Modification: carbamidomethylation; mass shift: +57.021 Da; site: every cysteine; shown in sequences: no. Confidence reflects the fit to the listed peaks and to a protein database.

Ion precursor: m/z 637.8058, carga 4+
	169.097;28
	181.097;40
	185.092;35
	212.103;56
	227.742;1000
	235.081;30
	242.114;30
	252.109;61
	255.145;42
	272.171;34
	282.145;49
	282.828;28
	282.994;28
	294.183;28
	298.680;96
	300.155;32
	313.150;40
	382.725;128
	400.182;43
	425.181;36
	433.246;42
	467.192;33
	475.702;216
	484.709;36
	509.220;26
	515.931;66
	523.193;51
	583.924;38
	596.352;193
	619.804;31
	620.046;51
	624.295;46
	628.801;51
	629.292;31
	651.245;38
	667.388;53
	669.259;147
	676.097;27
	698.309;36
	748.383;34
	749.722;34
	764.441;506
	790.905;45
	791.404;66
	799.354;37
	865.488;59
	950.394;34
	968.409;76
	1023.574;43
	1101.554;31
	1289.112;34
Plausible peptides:
1. NHDSSQPTTPSQSSAASTPAPNLPR (fairly confident)
Modifications: none; Chemical formula: C104H166N34O41; Monoisotopic mass: 2547.1950 Da; Precursor mass error: -0.3 ppm; Cleavages seen: 8 of 24; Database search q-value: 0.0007; Observed mass: 2547.194 Da; Residues whose order the peaks leave open: N1-H2, D3-Q6, P7-T9, P10-S17, P21-L23, P24-R25
Peak labels: 272.171: y2 | 596.352: y5 | 298.680: y5(2+) | 667.388: y6 | 764.441: y7 | 382.725: y7(2+) | 865.488: y8 | 433.246: y8(2+) | 790.905: y16(2+) | 252.109: b2 | 669.259: b6 | 968.409: b9 | 484.709: b9(2+) | 255.145: y2-NH3 | 235.081: b2-NH3 | 523.193: b5-H2O | 651.245: b6-H2O | 425.181: b8-H2O(2+) | 950.394: b9-H2O | 475.702: b9-H2O(2+) | 169.097: int(PA) | 185.092: int(PS) | 212.103: int(PN) | 282.145: int(PTT-H2O) | 300.155: int(PTT) | 313.150: int(SQP) | 400.182: int(SSQP) | 791.404: y16(2+)+i

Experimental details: Protease for the digest: trypsin. How were the ions fragmented? By HCD.